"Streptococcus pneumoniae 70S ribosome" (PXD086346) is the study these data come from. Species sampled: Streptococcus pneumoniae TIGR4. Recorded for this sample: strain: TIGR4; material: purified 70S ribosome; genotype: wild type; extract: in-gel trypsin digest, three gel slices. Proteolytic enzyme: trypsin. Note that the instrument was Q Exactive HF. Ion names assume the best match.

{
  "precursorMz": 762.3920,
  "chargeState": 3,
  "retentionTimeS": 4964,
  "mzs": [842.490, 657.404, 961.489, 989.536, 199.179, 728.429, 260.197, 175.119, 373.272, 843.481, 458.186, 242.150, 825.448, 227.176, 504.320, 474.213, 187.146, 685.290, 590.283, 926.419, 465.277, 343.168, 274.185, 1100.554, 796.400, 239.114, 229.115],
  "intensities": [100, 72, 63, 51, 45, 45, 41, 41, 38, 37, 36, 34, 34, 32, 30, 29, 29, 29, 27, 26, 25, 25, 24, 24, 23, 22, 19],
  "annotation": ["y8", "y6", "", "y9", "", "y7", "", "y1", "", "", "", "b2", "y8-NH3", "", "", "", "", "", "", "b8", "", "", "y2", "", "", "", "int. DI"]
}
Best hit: IQTFSYADIEQFNAGNLVVR
Chance of being right: 0.90
Could also be: none close
Modified residues: none
Chemical formula: C103H157N27O32
Mass error: +2.3 ppm
Explained intensity: 45%
Cleavages seen: 8 of 19
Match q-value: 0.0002